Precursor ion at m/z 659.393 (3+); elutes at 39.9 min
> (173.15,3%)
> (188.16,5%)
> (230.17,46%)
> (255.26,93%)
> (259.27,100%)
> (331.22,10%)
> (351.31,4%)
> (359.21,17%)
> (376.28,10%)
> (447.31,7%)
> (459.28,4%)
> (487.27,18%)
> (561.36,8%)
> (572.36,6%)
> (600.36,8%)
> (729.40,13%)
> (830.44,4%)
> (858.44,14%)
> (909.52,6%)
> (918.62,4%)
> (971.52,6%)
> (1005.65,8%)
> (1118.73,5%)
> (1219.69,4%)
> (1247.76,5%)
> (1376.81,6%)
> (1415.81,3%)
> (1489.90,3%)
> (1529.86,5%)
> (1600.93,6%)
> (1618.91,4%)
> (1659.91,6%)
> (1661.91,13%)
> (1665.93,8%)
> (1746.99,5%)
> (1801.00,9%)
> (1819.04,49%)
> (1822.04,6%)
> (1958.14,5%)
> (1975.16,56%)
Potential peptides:
  (tmt)-EQIEELSK(tmt)NAK(tmt)	0.99
Chemical formula: C78[13C]12H153N18[15N]3O27 | Bonds covered: 10 of 10 | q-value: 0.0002 | Neutral mass: 1975.157 Da
Annotated peaks: 230.17 -> whole tag, 331.22 -> a1, 359.21 -> b1, 376.28 -> y1, 447.31 -> y2, 459.28 -> a2, 487.27 -> b2, 561.36 -> y3, 572.36 -> a3, 600.36 -> b3, 729.40 -> b4, 830.44 -> a5, 858.44 -> b5, 918.62 -> y4, 971.52 -> b6, 1005.65 -> y5, 1118.73 -> y6, 1247.76 -> y7, 1376.81 -> y8, 1415.81 -> b8, 1489.90 -> y9, 1529.86 -> b9, 1600.93 -> y10-NH3

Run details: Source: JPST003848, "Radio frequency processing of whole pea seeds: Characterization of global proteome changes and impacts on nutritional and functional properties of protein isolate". The sample originates from Lathyrus oleraceus subsp. oleraceus. Sample details: material: seed protein isolate. Cleavage enzyme: trypsin. Analysis was carried out on Q Exactive.